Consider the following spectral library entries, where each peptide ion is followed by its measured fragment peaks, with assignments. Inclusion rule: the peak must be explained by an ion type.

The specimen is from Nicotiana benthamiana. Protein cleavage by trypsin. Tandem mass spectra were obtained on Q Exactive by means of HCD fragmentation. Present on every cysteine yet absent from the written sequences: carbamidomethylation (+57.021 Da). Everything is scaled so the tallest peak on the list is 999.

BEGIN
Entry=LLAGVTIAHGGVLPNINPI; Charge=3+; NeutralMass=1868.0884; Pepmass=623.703
184.107 <55> int. PN-CO
199.180 <346> a2
212.103 <306> int. PN
227.175 <196> b2
228.134 <43> int. NI
229.154 <999> y2
298.213 <22> b3
325.186 <119> y3-H2O
326.171 <29> y3-NH3
341.219 <39> int. LAGV
343.197 <66> y3
439.228 <123> int. PNIN
650.347 <31> y6-NH3
749.429 <55> y15-NH3²⁺
876.534 <27> b9
990.574 <46> b11
1061.641 <32> a12
1089.638 <220> b12
1202.722 <284> b13
1413.816 <68> b15
END
Assignment confidence: 0.99